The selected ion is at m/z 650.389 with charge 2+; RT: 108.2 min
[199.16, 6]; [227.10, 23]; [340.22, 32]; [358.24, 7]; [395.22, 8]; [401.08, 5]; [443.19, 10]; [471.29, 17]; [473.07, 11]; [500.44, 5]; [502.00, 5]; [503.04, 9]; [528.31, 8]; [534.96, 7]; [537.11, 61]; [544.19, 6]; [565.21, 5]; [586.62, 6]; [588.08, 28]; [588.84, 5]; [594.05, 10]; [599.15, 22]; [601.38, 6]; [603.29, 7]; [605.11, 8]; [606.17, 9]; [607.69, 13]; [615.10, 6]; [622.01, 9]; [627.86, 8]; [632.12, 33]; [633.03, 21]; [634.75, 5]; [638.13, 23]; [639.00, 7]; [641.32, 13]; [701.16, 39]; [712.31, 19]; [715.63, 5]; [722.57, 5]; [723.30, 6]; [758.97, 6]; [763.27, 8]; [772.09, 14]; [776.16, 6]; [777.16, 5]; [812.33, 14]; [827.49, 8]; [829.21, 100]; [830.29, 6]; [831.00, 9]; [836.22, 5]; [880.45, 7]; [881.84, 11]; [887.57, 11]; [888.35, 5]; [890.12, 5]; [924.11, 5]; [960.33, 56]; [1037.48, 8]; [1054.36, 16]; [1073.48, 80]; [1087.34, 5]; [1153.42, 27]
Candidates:
#1 IILMGAIDNLVK [very high]
PTMs: none; Chemical formula: C59H106N14O16S; Explained intensity: 64%; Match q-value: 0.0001; Precursor neutral mass: 1298.763 Da
Peak identities: 199.16 (a2), 227.10 (b2), 340.22 (b3), 443.19 (a4), 471.29 (b4), 473.07 (y4), 537.11 (y10++), 588.08 (y5), 599.15 (b6), 641.32 (precursor-H2O++), 701.16 (y6), 712.31 (b7), 772.09 (y7), 812.33 (y8-NH3), 827.49 (b8), 829.21 (y8), 830.29 (y8 isotope), 960.33 (y9), 1037.48 (b10-NH3), 1054.36 (b10), 1073.48 (y10), 1153.42 (b11)

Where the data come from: The proteins had been digested by trypsin. MS/MS on Orbitrap Fusion Lumos, fragmentation by CID. Expect fragment mass errors of up to 0.5 m/z.